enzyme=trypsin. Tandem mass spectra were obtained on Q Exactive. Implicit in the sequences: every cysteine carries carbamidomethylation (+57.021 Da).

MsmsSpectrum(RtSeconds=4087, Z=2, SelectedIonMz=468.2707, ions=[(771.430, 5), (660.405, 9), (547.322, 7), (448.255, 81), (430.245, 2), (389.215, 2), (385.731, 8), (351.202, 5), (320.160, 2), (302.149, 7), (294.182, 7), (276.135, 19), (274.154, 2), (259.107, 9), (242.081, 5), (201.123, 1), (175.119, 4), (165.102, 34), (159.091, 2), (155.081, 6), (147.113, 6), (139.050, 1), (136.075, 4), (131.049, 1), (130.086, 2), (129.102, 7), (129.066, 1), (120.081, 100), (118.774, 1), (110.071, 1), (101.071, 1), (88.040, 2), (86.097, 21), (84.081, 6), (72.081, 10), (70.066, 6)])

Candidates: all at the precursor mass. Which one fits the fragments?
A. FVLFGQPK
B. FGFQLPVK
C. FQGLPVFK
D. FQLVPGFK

The answer is D. The counts of b and y ions that match are 1 for A, 1 for B, 4 for C and 8 for D.

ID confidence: 0.99
Fragment matches: 70.066: immonium P, 72.081: immonium V, 84.081: immonium K-NH3, 86.097: immonium L/I, 101.071: immonium Q, 120.081: immonium F, 129.102: y1-H2O, 130.086: y1-NH3, 147.113: y1, 155.081: internal-PG, 259.107: b2-NH3, 276.135: b2, 294.182: y2, 302.149: internal-PGF, 351.202: y3, 389.215: b3, 430.245: y4-H2O, 448.255: y4, 547.322: y5, 660.405: y6